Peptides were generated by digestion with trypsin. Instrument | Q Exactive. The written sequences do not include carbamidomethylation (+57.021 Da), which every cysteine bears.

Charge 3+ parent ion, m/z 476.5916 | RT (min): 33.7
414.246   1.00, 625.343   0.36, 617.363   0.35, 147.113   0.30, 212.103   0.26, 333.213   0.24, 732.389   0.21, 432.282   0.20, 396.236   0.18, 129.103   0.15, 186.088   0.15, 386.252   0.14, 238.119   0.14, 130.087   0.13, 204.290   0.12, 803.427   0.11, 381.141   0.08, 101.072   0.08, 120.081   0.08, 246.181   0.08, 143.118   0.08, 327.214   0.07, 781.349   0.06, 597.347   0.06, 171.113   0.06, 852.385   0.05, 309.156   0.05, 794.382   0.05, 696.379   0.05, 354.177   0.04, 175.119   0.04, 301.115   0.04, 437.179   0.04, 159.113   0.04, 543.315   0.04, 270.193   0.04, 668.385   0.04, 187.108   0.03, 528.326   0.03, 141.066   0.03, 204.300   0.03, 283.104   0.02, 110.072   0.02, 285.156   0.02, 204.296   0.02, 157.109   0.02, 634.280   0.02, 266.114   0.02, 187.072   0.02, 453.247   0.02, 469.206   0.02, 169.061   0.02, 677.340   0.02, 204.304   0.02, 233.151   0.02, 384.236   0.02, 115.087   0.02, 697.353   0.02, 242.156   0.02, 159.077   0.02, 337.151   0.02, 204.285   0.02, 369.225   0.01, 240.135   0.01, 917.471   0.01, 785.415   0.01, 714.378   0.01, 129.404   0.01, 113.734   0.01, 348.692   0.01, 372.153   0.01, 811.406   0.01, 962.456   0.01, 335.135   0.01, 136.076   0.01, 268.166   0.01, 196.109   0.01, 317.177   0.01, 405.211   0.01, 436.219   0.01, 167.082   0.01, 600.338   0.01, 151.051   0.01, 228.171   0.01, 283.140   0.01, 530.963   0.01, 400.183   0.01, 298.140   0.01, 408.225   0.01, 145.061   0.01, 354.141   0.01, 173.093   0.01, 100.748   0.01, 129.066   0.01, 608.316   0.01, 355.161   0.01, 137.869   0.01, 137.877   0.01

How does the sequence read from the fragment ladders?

Taking the precursor at m/z 476.5916 with its charge of 3+, we get a neutral mass of 1426.753 Da.

y series, C-terminal residue first, counted from water plus a proton (19.018):
y1 147.113: +128.095 = K
y2 246.181: +99.068 = V
y3 333.213: +87.032 = S
y4 432.282: +99.069 = V
y6 617.363: +185.081 = maybe A + N, or G + Q; order not shown
y7 732.389: +115.026 = D
y8 803.427: +71.038 = A
y9 917.471: +114.044 = N
Last y ion to MH+: 510.29 = residues not identified by this step

From the N-terminus, the b series, with one proton (1.007) as its origin:
b2 270.193: +269.186 = maybe L/I + R; order not shown
b3 327.214: +57.021 = G
b4 414.246: +87.032 = S
b6 625.343: +211.097 = maybe N + P; order not shown
b7 696.379: +71.036 = A
b8 811.406: +115.027 = D

The complement of y 917.471 lies 97.05 from b 414.246: P

Partial sequence: (269.186 Da)GSPNAD(185.081 Da)VSVK.

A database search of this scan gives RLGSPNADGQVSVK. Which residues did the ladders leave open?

RL accounts for the 269.186 gap (calc. 269.185).
GQ accounts for the 185.081 gap (calc. 185.080).
Its calculated mass is 1426.753 Da, and the precursor gives 1426.753.

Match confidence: very high, 99%
Fragment ions: 101.072 = Imm-Q, 129.103 = y1-H2O, 130.087 = y1-NH3, 143.118 = int(LG-CO), 145.061 = int(GS), 147.113 = y1, 159.077 = int(AD-CO), 159.113 = int(VS-CO), 171.113 = int(LG), 186.088 = int(NA), 187.072 = int(AD), 187.108 = int(VS), 212.103 = int(PN), 228.171 = y2-H2O, 246.181 = y2, 270.193 = b2, 283.140 = int(PNA), 285.156 = int(GQV), 301.115 = int(NAD), 327.214 = b3, 333.213 = y3, 348.692 = b7++, 372.153 = int(ADGQ), 386.252 = a4, 396.236 = b4-H2O, 400.183 = int(DGQV), 414.246 = b4, 432.282 = y4, 543.315 = y5-NH3, 597.347 = a6, 600.338 = y6-NH3, 608.316 = b6-NH3, 617.363 = y6, 625.343 = b6, 668.385 = a7, 696.379 = b7, 714.378 = y7-H2O, 732.389 = y7, 785.415 = y8-H2O, 794.382 = b8-NH3, 803.427 = y8, 811.406 = b8, 917.471 = y9